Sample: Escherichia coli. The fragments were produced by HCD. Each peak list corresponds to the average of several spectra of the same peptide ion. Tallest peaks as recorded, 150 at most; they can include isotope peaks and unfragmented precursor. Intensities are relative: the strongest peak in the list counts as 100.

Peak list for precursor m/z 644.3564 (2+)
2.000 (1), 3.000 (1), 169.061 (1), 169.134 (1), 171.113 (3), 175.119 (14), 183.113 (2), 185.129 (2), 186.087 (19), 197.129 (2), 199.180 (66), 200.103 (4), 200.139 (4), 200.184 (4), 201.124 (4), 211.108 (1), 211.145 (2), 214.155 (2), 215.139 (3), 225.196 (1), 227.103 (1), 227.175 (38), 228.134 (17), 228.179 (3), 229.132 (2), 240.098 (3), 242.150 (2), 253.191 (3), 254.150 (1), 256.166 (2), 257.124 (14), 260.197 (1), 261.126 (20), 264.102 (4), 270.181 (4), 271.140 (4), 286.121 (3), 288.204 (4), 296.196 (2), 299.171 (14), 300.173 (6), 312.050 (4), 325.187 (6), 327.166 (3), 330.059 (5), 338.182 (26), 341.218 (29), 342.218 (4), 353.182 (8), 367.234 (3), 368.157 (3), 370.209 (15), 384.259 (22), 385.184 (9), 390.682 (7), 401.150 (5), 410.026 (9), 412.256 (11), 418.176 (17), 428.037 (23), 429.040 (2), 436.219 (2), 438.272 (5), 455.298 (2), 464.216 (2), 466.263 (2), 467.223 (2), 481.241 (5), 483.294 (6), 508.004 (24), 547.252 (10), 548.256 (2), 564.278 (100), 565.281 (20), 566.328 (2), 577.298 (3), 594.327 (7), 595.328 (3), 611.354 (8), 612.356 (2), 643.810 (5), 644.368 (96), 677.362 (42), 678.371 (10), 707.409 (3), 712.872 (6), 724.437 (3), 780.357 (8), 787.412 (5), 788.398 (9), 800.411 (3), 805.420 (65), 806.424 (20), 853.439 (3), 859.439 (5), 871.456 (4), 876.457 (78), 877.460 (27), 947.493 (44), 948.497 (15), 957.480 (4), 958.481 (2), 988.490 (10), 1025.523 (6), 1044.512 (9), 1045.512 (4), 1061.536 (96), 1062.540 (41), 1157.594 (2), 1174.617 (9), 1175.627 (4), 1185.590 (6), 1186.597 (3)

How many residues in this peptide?
11 residues.

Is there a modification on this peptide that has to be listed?
No reportable modification.

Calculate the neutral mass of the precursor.
1286.698 Da; that is (m/z − 1.00728) times 2.

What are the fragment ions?
y(1)	175.119
y(2)	338.182
y(3)	467.223
y(4)	564.278
y(5)	677.362
y(6)	805.420
y(7)	876.457
y(8)	947.493
y(9)	1061.536
y(10)	1174.617
b(2)	227.175
b(3)	341.218
b(4)	412.256
b(5)	483.294
b(6)	611.354
b(7)	724.437
y(4)-NH3	547.252
y(6)-H2O	787.412
y(6)-NH3	788.398
y(7)-NH3	859.439
y(9)-NH3	1044.512
y(10)-NH3	1157.594
b(5)-NH3	466.263
b(6)-NH3	594.327
b(7)-NH3	707.409
a(2)	199.180
a(4)	384.259
a(5)	455.298
int NA	186.087
int AQ	200.103
int LN-CO	200.139
int IP	211.145
int QI-CO	214.155
int PE	227.103
int LN	228.134
int QI	242.150
int NAA	257.124
int AAQ	271.140
int LNA	299.171
int LNAA	370.209
int NAAQ	385.184
a(2) iso1	200.184
b(2) iso1	228.179
int LNA iso1	300.173
b(3) iso1	342.218
y(4)-NH3 iso1	548.256
y(4) iso1	565.281
b(6)-NH3 iso1	595.328
b(6) iso1	612.356
y(5) iso1	678.371
y(6) iso1	806.424
y(7) iso1	877.460
y(8) iso1	948.497
y(9)-NH3 iso1	1045.512
y(9) iso1	1062.540
y(10) iso1	1175.627

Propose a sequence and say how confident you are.
ILNAAQIPEYR, probability 0.99

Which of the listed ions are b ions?
b2, b3, b4, b5, b6 and b7.